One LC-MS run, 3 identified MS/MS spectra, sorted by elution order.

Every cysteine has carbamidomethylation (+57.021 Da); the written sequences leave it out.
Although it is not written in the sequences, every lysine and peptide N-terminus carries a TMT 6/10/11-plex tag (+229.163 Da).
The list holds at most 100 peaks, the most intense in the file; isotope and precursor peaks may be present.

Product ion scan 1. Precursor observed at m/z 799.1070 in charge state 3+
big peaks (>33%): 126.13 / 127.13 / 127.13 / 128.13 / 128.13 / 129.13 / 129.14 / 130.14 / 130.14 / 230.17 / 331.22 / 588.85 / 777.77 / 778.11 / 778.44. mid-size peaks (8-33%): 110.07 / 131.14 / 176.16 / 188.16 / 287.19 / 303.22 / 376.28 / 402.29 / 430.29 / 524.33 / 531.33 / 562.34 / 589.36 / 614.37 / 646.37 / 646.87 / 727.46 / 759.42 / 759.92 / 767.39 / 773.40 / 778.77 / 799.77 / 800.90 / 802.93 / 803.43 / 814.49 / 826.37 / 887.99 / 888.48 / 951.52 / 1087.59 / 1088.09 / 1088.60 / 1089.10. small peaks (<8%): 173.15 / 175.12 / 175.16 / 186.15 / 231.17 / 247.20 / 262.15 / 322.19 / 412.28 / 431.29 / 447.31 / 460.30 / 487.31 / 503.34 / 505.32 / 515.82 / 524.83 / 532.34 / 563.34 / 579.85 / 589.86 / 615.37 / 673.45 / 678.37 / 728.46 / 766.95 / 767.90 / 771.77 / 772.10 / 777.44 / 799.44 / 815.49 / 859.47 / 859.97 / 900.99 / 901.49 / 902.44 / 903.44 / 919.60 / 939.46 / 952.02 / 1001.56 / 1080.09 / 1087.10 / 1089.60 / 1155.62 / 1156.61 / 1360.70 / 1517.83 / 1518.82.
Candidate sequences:
1. TVTM(+15.99)ISPEDEQKGEK (99%)
Elemental formula: C94[13C]12H178N21[15N]3O35S | Precursor mass error: +3.0 ppm | Backbone bonds with an ion: 13 of 14 | Observed mass: 2394.299 Da
Peak assignments:
  230.17 whole tag
  129.14 reporter ion
  778.11 p-64(3+)+i
  130.14 reporter ion
  130.14 reporter ion
  777.77 p-64(3+)
  128.13 reporter ion
  129.13 reporter ion
  778.44 p-64(3+)+2i
  128.13 reporter ion
  127.13 reporter ion
  127.13 reporter ion
  331.22 b_1
  588.85 y_6(2+)
  126.13 reporter ion
  376.28 y_1
  131.14 reporter ion
  589.36 y_6(2+)+i
  531.33 b_3
  430.29 b_2
  614.37 b_4-64
  759.42 y_9(2+)
  562.34 y_3
  778.77 p-64(3+)+3i
  759.92 y_9(2+)+i
  303.22 a_1
  814.49 b_6-64
  803.43 y_10(2+)+i
  802.93 y_10(2+)
  402.29 a_2
  727.46 b_5-64
  524.33 y_5(2+)
  646.37 y_7(2+)
  646.87 y_7(2+)+i
  579.85 y_6-18(2+)
  460.30 y_4(2+)
  615.37 b_4-64+i
  589.86 y_6(2+)+2i
  524.83 y_5(2+)+i
  231.17 whole tag+i
  532.34 b_3+i
  1518.82 y_9+i
  815.49 b_6-64+i
  487.31 y_2-18
  515.82 y_5-17(2+)
  431.29 b_2+i
  1517.83 y_9
  859.97 y_11(2+)+i
  563.34 y_3+i
  678.37 b_4
  503.34 a_3
  919.60 y_4
  728.46 b_5-64+i
  859.47 y_11(2+)
  505.32 y_2
  412.28 b_2-18

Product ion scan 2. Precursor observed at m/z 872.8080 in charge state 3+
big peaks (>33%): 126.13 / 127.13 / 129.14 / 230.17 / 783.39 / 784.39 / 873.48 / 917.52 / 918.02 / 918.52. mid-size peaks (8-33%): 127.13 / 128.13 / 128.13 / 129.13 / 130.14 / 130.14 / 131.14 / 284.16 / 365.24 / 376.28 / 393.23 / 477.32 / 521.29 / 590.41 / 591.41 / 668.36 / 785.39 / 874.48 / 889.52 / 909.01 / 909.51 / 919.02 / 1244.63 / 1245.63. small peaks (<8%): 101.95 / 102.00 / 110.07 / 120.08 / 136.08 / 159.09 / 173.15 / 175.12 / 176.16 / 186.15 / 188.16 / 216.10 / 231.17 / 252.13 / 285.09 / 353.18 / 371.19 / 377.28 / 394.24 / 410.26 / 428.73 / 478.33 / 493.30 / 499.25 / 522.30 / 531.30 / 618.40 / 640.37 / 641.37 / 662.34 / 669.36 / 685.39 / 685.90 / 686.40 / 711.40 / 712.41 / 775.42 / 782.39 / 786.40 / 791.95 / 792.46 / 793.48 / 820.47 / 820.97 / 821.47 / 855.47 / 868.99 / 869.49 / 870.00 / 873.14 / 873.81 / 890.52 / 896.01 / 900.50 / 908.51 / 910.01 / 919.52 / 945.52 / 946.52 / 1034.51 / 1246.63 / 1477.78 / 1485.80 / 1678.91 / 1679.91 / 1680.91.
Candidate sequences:
1. YQFDPPGPPTRLEPSDITK (99%)
Elemental formula: C114[13C]8H188N26[15N]2O35 | Precursor mass error: +0.8 ppm | Backbone bonds with an ion: 11 of 18 | Observed mass: 2615.402 Da
Peak assignments:
  783.39 b_4
  127.13 reporter ion
  230.17 whole tag
  918.02 y_15(2+)+i
  917.52 y_15(2+)
  784.39 b_4+i
  918.52 y_15(2+)+2i
  126.13 reporter ion
  129.14 reporter ion
  127.13 reporter ion
  590.41 y_3
  393.23 b_1
  376.28 y_1
  521.29 b_2
  130.14 reporter ion
  909.01 y_15-17(2+)
  919.02 y_15(2+)+3i
  128.13 reporter ion
  130.14 reporter ion
  889.52 y_6
  909.51 y_15-17(2+)+i
  131.14 reporter ion
  785.39 b_4+2i
  477.32 y_2
  365.24 a_1
  128.13 reporter ion
  129.13 reporter ion
  591.41 y_3+i
  668.36 b_3
  868.99 y_14(2+)
  908.51 y_15-18(2+)
  820.97 y_13(2+)+i
  890.52 y_6+i
  231.17 whole tag+i
  640.37 a_3
  522.30 b_2+i
  869.49 y_14(2+)+i
  820.47 y_13(2+)
  493.30 a_2
  685.90 y_10-18(2+)
  394.24 b_1+i
  910.01 y_15-17(2+)+2i
  377.28 y_1+i
  870.00 y_14(2+)+2i
  669.36 b_3+i
  792.46 y_12(2+)+i
  641.37 a_3+i
  136.08 immonium Y
  686.40 y_10-18(2+)+i
  821.47 y_13(2+)+2i
  1034.51 b_7
  252.13 internal PPG
  478.33 y_2+i
  791.95 y_12(2+)
  120.08 immonium F
  786.40 b_4+3i
  353.18 internal GPPT

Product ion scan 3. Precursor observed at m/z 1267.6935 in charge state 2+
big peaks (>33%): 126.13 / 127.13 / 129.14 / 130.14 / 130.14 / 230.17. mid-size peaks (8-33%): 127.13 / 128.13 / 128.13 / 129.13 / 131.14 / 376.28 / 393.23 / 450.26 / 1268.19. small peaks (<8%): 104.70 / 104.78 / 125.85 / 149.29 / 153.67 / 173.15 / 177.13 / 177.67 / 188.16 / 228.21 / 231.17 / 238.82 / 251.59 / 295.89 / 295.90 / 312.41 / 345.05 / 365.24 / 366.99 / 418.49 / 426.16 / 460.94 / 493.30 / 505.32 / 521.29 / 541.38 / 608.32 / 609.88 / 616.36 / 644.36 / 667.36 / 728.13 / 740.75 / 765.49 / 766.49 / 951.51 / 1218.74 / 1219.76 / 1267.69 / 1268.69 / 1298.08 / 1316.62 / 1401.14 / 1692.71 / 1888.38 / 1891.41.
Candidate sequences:
1. YGASFGEFIDKLNEEK (90%)
Elemental formula: C108[13C]12H183N22[15N]3O34 | Precursor mass error: +2.0 ppm | Backbone bonds with an ion: 7 of 15 | Observed mass: 2533.372 Da
Peak assignments:
  230.17 whole tag
  130.14 reporter ion
  129.14 reporter ion
  126.13 reporter ion
  130.14 reporter ion
  127.13 reporter ion
  129.13 reporter ion
  127.13 reporter ion
  128.13 reporter ion
  128.13 reporter ion
  131.14 reporter ion
  376.28 y_1
  393.23 b_1
  1268.19 p(2+)+i
  450.26 b_2
  608.32 b_4
  231.17 whole tag+i
  1267.69 p(2+)
  1218.74 y_6
  1268.69 p(2+)+2i
  1316.62 b_10
  505.32 y_2
  616.36 y_3-18
  521.29 b_3
  493.30 a_3
  365.24 a_1

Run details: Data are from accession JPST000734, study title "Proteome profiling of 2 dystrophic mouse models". The sample was taken from Mus musculus. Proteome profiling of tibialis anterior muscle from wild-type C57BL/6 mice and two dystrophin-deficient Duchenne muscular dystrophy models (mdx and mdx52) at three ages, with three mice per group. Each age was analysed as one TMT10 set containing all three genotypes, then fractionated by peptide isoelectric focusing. Experimental condition: strain: C57BL/6 background; material: tibialis anterior muscle; health: mixed: healthy and Duchenne muscular dystrophy models; multiplexed genotypes: wild type, mdx, mdx52 (3 mice each); fraction: IEF fraction 49. Digested with trypsin. Mass spectrometer: Q Exactive. Fragmentation method: HCD.